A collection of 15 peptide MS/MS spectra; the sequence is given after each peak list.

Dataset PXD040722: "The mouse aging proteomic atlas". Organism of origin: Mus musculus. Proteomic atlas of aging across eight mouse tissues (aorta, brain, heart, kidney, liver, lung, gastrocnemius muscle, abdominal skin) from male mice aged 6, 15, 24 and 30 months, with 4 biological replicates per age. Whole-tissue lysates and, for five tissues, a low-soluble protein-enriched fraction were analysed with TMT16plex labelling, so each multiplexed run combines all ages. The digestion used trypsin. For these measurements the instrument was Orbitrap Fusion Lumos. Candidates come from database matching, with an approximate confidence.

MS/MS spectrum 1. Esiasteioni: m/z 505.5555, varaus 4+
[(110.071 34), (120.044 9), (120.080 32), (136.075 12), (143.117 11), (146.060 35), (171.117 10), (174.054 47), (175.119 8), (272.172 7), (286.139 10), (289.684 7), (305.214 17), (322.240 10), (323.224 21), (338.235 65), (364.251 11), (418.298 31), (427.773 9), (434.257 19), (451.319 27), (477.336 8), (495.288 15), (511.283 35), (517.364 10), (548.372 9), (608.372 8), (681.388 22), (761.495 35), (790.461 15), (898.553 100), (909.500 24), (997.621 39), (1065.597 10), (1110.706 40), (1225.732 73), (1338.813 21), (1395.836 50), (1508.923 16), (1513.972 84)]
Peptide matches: {"(tmtpro)-IM(ox)K(tmtpro)LDEDVK(tmtpro)": "95%"}
Matched peaks:
- 1225.732: b5
- 1110.706: b4
- 997.621: b3
- 418.298: b1
- 451.319: y1
- 909.500: y5
- 305.214: tag ion
- 790.461: int(K(tmtpro)LDE)

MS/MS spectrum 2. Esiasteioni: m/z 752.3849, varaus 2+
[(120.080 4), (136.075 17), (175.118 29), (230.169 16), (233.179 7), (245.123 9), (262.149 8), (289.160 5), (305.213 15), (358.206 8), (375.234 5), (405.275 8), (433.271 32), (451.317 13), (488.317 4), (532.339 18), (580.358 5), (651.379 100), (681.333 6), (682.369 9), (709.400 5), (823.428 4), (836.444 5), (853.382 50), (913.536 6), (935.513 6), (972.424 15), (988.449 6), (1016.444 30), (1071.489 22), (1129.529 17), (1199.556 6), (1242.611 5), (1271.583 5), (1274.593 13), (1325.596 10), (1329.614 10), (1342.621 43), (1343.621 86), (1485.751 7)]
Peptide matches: {"[+304.2071]-QVC[+45.9877]GDYLLSR": "90%"}
Matched peaks:
- 651.379: y5
- 853.382: b5
- 433.271: b1
- 1016.444: b6
- 175.118: y1
- 1071.489: y9
- 532.339: b2
- 1129.529: b7
- 136.075: Y immonium
- 972.424: y8
- 305.213: tag ion
- 245.123: y2-NH3
- 262.149: y2
- 405.275: a1
- 358.206: y3-NH3
- 681.333: b3
- 988.449: a6
- 1242.611: b8
- 375.234: y3
- 823.428: y7
- 488.317: y4

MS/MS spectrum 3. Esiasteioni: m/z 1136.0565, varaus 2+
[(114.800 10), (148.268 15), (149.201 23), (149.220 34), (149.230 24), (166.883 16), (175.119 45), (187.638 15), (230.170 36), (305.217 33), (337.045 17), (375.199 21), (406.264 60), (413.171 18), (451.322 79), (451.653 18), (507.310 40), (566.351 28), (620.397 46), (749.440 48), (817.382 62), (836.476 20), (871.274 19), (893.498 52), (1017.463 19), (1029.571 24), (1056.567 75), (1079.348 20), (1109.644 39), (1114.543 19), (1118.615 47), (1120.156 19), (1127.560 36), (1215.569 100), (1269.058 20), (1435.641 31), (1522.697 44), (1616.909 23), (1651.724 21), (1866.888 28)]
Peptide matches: {"(tmtpro)-TTLESGYPTAENQAEAER": "99%"}
Matched peaks:
- 1215.569: y11
- 1056.567: b7
- 817.382: y7
- 406.264: b1
- 893.498: b6
- 749.440: b4
- 620.397: b3
- 175.119: y1
- 1522.697: y14
- 507.310: b2
- 1127.560: parent-NH3²⁺
- 305.217: tag ion
- 1435.641: y13
- 375.199: y3
- 1651.724: y15
- 836.476: b5
- 1017.463: y9

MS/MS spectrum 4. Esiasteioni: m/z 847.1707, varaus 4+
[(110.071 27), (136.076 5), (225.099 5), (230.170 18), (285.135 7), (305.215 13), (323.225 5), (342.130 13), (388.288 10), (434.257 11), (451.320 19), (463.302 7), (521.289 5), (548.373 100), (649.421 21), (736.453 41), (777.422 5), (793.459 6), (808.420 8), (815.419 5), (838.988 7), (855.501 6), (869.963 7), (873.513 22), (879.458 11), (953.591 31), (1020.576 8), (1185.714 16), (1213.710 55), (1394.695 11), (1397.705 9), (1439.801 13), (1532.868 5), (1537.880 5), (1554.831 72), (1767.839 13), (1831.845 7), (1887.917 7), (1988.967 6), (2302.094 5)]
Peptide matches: {"[+304.2071]-ESK[+304.2071]PYPEDPSC[+45.9877]TM[+15.9949]TEFHSTPK[+304.2071]": "90%"}
Matched peaks:
- 548.373: y2
- 1554.831: b8
- 1213.710: b5
- 736.453: y4
- 953.591: b3
- 110.071: H immonium
- 873.513: y5
- 649.421: y3
- 451.320: y1
- 1185.714: a5
- 305.215: tag ion
- 1767.839: y13-CH4SO
- 342.130: int(PED)
- 1439.801: b7
- 434.257: b1
- 1397.705: y9
- 1020.576: y6
- 285.135: int(FH)
- 1887.917: b11
- 1831.845: y13
- 869.963: b10²⁺
- 855.501: y5-H2O
- 1988.967: b12
- 225.099: int(HS)
- 136.076: Y immonium
- 521.289: b2
- 2302.094: b15-CH4SO

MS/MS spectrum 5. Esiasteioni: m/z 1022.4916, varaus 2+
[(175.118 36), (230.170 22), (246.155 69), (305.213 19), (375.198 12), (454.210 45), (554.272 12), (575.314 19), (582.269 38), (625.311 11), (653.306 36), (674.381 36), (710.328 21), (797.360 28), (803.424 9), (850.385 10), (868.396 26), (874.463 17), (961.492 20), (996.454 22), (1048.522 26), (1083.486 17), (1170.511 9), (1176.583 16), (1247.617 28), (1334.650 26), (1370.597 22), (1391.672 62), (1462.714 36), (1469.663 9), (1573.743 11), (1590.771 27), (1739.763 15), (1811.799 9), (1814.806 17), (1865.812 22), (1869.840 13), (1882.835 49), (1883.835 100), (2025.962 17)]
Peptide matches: {"[+304.2071]-C[+45.9877]QAGSAQSSAEVTVEAR": "90%"}
Matched peaks:
- 246.155: y2
- 1391.672: y14
- 454.210: b1
- 582.269: b2
- 175.118: y1
- 1462.714: y15
- 653.306: b3
- 674.381: y6
- 797.360: b5
- 1247.617: y12
- 1590.771: y16
- 1334.650: y13
- 868.396: b6
- 1048.522: y10
- 996.454: b7
- 1370.597: b11
- 710.328: b4
- 961.492: y9
- 305.213: tag ion
- 575.314: y5
- 1083.486: b8
- 874.463: y8
- 1176.583: y11
- 554.272: a2
- 375.198: y3
- 625.311: a3
- 1573.743: y16-NH3
- 850.385: b6-H2O
- 1170.511: b9
- 1469.663: b12
- 803.424: y7

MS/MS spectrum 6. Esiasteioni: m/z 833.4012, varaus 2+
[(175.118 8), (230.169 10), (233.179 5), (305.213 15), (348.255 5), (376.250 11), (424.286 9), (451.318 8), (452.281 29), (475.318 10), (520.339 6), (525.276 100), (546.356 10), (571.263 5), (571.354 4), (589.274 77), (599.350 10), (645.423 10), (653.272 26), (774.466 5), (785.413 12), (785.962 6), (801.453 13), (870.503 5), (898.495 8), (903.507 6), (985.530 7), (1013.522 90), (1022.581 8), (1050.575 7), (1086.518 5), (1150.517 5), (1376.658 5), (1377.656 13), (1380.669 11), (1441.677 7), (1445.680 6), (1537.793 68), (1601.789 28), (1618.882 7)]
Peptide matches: {"(tmtpro)-FFGEIDPSM(ox)M(ox)R": "99%"}
Matched peaks:
- 1013.522: b6
- 589.274: y5-CH4SO
- 452.281: b1
- 653.272: y5
- 305.213: tag ion
- 785.413: b4
- 599.350: b2
- 424.286: a1
- 175.118: y1
- 898.495: b5
- 985.530: a6
- 1150.517: y10-CH4SO
- 870.503: a5
- 571.354: a2

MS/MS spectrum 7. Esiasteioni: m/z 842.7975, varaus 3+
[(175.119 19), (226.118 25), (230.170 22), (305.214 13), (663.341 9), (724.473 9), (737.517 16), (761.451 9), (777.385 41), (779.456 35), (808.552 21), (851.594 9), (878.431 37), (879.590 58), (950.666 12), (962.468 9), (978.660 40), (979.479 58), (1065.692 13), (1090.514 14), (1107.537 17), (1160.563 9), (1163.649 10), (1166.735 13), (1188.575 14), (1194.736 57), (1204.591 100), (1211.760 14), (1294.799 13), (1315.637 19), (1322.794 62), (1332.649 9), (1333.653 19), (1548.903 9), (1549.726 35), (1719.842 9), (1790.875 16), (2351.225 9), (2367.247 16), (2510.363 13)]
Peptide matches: {"(tmtpro)-K(tmtpro)AAVSEQPQTTGGSQATTR": "99%"}
Matched peaks:
- 1204.591: y12
- 1322.794: b7
- 879.590: b3
- 979.479: y10
- 1194.736: b6
- 777.385: y8
- 978.660: b4
- 878.431: y9
- 226.118: int(QP)
- 808.552: b2
- 175.119: y1
- 1107.537: y11
- 737.517: b1
- 1090.514: y11-NH3
- 1294.799: a7
- 1065.692: b5
- 305.214: tag ion
- 1166.735: a6
- 950.666: a4
- 663.341: y6
- 851.594: a3
- 1332.649: y13

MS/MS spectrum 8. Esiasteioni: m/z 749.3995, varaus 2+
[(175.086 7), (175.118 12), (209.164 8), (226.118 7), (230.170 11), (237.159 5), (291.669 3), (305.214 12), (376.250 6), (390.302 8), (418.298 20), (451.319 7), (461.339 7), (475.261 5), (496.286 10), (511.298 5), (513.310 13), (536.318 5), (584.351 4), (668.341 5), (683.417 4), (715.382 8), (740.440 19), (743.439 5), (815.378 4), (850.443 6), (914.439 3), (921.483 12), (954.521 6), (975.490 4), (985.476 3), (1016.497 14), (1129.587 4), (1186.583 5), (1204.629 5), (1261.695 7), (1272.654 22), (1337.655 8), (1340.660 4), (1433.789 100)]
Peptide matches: {"[+304.2071]-LC[+45.9877]TM[+15.9949]VAPQLR": "90%"}
Matched peaks:
- 418.298: b1
- 1016.497: y9-CH4SO
- 513.310: y4
- 921.483: b6-CH4SO
- 175.118: y1
- 305.214: tag ion
- 496.286: y4-NH3
- 390.302: a1
- 850.443: b5-CH4SO
- 668.341: b3
- 584.351: y5
- 815.378: b4
- 683.417: y6
- 914.439: b5
- 985.476: b6

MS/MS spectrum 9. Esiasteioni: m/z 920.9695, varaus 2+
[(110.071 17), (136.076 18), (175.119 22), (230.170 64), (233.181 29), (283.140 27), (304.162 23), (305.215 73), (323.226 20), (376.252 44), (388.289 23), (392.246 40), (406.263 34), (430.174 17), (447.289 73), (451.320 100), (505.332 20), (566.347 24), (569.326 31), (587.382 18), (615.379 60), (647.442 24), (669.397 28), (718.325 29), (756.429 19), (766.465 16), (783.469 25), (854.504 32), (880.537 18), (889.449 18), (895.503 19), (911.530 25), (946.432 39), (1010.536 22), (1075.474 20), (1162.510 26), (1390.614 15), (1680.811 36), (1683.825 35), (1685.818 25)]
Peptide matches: {"[+304.2071]-TYC[+45.9877]LDESIDK[+304.2071]": "90%"}
Matched peaks:
- 451.320: y1
- 305.215: tag ion
- 946.432: b5
- 406.263: b1
- 569.326: b2
- 718.325: b3
- 1162.510: b7
- 566.347: y2
- 1010.536: y6
- 1075.474: b6
- 895.503: y5
- 136.076: Y immonium
- 766.465: y4
- 1390.614: b9

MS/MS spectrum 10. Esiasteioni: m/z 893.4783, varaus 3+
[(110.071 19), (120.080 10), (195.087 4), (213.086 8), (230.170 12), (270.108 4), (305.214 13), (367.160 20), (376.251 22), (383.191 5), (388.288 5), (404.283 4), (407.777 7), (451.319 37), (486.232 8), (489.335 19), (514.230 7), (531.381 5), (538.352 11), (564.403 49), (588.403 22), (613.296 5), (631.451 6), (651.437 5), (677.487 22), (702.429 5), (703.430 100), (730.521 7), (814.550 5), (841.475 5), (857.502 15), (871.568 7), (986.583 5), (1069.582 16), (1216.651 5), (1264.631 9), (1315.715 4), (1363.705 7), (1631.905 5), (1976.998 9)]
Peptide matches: {"[+304.2071]-ALVDPGPDFVVC[+45.9877]DEGHILK[+304.2071]": "90%"}
Matched peaks:
- 703.430: b4
- 564.403: y2
- 451.319: y1
- 376.251: b1
- 588.403: b3
- 677.487: y3
- 367.160: int(DPGP)
- 489.335: b2
- 110.071: H immonium
- 1069.582: b8
- 857.502: b6
- 305.214: tag ion
- 120.080: F immonium
- 1264.631: y8
- 213.086: int(DP)
- 1363.705: y9
- 407.777: y4²⁺
- 514.230: int(PGPDF)
- 871.568: y5
- 814.550: y4
- 613.296: int(PGPDFV)
- 1216.651: b9
- 195.087: int(GH)
- 270.108: int(DPG)
- 1315.715: b10

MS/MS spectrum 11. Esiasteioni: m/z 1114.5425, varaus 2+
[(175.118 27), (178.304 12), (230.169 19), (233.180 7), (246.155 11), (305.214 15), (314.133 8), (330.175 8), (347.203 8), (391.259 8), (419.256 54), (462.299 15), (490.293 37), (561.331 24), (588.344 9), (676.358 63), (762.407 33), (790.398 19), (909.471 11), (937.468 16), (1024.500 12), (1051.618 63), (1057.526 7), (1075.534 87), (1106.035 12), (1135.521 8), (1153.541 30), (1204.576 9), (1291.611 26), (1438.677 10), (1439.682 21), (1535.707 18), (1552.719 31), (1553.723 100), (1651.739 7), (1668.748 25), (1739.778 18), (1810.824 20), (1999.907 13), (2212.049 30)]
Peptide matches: {"(tmtpro)-NAADNFSEPSESSGAITAR": "99%"}
Matched peaks:
- 1075.534: y11
- 676.358: b4
- 419.256: b1
- 490.293: b2
- 762.407: y8
- 1552.719: y15
- 1153.541: b8
- 175.118: y1
- 1291.611: y13
- 561.331: b3
- 790.398: b5
- 937.468: b6
- 462.299: a2
- 305.214: tag ion
- 1024.500: b7
- 909.471: a6
- 246.155: y2
- 1438.677: y14
- 1204.576: y12
- 588.344: y6
- 391.259: a1
- 347.203: y3
- 1135.521: b8-H2O
- 330.175: y3-NH3
- 314.133: int(SEP)
- 1057.526: y11-H2O

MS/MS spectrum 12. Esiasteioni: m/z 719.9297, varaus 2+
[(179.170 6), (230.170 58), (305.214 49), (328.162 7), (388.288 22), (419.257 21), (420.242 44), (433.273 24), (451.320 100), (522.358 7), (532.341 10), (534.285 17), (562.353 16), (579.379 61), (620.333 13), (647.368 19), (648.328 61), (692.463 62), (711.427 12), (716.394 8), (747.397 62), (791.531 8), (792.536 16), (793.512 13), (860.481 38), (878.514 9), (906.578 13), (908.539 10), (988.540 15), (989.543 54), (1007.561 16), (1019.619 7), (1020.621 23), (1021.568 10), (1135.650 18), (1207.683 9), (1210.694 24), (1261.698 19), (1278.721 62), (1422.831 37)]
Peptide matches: {"(tmtpro)-DNNVLQK(tmtpro)": "99%"}
Matched peaks:
- 451.320: y1
- 747.397: b4
- 692.463: y3
- 648.328: b3
- 579.379: y2
- 305.214: tag ion
- 420.242: b1
- 860.481: b5
- 534.285: b2
- 562.353: y2-NH3
- 988.540: b6
- 620.333: a3
- 791.531: y4
- 1019.619: y6
- 328.162: int(NNV)

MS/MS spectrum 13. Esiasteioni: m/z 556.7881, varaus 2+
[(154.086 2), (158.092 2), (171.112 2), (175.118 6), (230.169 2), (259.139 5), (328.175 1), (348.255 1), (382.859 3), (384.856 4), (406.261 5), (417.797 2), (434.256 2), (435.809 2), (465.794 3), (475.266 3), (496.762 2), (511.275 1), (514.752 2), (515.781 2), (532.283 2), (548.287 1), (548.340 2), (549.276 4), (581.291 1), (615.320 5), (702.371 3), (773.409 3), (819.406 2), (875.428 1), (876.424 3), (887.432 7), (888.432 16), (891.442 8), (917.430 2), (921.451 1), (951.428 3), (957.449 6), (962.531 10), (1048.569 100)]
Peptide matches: {"(tmtpro)-EM(ox)GQATR": "90%"}
Matched peaks:
- 175.118: y1
- 406.261: a1
- 615.320: y6-CH4SO
- 259.139: y2-NH3
- 475.266: y4
- 773.409: b5-CH4SO
- 702.371: b4-CH4SO
- 532.283: y5
- 434.256: b1
- 158.092: y1-NH3
- 581.291: b2

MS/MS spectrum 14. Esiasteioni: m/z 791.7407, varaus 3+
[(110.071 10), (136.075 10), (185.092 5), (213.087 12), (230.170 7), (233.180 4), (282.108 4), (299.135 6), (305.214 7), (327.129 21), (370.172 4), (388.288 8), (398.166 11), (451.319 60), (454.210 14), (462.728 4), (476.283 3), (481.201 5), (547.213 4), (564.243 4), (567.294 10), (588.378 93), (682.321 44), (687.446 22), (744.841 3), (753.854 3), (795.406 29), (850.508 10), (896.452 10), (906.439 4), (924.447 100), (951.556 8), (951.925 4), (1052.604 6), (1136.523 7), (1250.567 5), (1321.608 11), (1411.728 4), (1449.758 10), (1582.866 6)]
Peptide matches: {"[+304.2071]-C[+45.9877]IDLEPDNATTYVHK[+304.2071]": "90%"}
Matched peaks:
- 924.447: b5
- 588.378: y2
- 451.319: y1
- 682.321: b3
- 795.406: b4
- 687.446: y3
- 327.129: int(PDN)
- 454.210: b1
- 213.087: int(PD)
- 1321.608: b9
- 398.166: int(PDNA)
- 850.508: y4
- 896.452: a5
- 136.075: Y immonium
- 110.071: H immonium
- 1449.758: y10
- 567.294: b2
- 951.556: y5
- 1136.523: b7
- 305.214: tag ion
- 1052.604: y6
- 185.092: int(PD-CO)
- 1250.567: b8
- 906.439: b5-H2O
- 476.283: y5²⁺

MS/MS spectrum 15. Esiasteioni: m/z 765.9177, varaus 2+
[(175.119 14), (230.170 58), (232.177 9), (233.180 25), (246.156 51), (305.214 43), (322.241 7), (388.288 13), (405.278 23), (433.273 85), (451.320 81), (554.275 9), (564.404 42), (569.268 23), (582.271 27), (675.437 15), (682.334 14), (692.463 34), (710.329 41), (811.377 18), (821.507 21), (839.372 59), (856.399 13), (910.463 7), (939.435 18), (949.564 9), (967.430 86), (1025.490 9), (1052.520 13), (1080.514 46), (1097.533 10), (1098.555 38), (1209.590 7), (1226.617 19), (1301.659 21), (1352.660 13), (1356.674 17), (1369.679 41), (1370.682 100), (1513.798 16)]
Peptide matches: {"[+304.2071]-QC[+45.9877]QEQLK[+304.2071]": "90%"}
Matched peaks:
- 967.430: b5
- 433.273: b1
- 451.320: y1
- 839.372: b4
- 1080.514: b6
- 305.214: tag ion
- 564.404: y2
- 710.329: b3
- 1098.555: y6
- 692.463: y3
- 582.271: b2
- 405.278: a1
- 821.507: y4
- 811.377: a4
- 939.435: a5
- 675.437: y3-NH3
- 682.334: a3
- 1052.520: a6
- 554.275: a2
- 949.564: y5